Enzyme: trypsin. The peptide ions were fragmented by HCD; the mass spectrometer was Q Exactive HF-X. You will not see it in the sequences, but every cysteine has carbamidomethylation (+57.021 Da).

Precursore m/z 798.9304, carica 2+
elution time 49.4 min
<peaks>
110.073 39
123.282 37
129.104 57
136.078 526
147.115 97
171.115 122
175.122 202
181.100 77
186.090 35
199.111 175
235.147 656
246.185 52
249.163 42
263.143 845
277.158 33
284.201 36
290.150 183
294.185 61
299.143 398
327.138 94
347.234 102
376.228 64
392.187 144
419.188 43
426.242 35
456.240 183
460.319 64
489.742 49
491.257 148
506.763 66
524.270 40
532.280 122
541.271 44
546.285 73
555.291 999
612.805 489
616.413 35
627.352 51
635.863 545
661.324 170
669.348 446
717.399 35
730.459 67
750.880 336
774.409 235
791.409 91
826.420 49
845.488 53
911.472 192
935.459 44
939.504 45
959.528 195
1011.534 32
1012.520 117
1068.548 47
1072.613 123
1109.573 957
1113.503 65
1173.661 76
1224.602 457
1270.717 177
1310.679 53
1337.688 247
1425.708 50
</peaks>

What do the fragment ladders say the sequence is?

Precursor: m/z 798.9304; charge: 2+; neutral mass: 1595.846 Da.

From a start of water plus a proton (19.018), the y ions read from the C-terminal end:
y1 147.115: +128.097 = K
y2 246.185: +99.070 = V
y3 347.234: +101.049 = T
y4 460.319: +113.085 = L/I
y ion 616.413: +156.094 = a gap (could be R, or G + V, in either order)
y ion 730.459: +114.046 = N
y ion 845.488: +115.029 = D
y ion 959.528: +114.040 = N
y ion 1072.613: +113.085 = L/I
y ion 1173.661: +101.048 = T
y ion 1270.717: +97.056 = P
Delta (MH+ - last y): 326.14 = perhaps Y + Y

Combined: [gap 326.14]PTLNDN[gap 156.094]LTVK. These steps give only the mass of each gap. Any L could be I.

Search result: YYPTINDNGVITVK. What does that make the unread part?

YY weighs 326.127, for the gap of 326.14.
GV weighs 156.090, for the gap of 156.094.
Whole peptide: calculated 1595.820 Da, measured 1595.846.

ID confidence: confident, 99%
Fragment ions: {"y1": 147.115, "y2": 246.185, "y3": 347.234, "y4": 460.319, "y6": 616.413, "y7": 730.459, "y8": 845.488, "y9": 959.528, "y10": 1072.613, "y11": 1173.661, "y12": 1270.717, "y12++": 635.863, "y13++": 717.399, "b2": 327.138, "y1-H2O": 129.104, "y12-NH3++": 627.352, "a2": 299.143, "internal PTIN": 426.242, "internal PTIND": 541.271, "imm. Y": 136.078}